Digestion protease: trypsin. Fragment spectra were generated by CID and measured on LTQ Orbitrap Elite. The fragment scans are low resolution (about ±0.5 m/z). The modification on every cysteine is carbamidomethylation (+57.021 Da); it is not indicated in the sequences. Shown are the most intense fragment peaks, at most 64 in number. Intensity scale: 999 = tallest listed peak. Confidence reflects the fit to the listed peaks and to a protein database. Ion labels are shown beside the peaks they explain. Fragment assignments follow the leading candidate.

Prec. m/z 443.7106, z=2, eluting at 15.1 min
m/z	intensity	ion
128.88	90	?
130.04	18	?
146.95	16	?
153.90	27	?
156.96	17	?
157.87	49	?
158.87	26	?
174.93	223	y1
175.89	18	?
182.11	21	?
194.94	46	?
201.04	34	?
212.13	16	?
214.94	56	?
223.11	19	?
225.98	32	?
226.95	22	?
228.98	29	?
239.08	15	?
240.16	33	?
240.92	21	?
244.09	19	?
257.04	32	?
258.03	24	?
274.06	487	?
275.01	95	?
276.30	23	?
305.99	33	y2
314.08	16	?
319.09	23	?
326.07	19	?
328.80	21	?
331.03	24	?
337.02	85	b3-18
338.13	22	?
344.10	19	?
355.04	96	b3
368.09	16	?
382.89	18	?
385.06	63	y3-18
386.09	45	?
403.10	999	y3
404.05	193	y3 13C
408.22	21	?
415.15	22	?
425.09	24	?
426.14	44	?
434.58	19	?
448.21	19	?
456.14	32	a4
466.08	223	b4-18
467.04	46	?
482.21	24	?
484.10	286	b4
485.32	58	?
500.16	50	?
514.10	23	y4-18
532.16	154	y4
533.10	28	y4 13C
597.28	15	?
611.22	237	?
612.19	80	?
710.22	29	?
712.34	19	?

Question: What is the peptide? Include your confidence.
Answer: (pyro)-QDKEPMR [99%]

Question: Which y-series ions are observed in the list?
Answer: y1, y2, y3 and y4.

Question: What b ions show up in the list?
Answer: b3 and b4.

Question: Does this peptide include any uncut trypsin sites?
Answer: It contains 1, located after K3.

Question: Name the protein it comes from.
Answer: UDP-N-acetylmuramate--L-alanine ligase (murC, P65471), residues 277 to 283.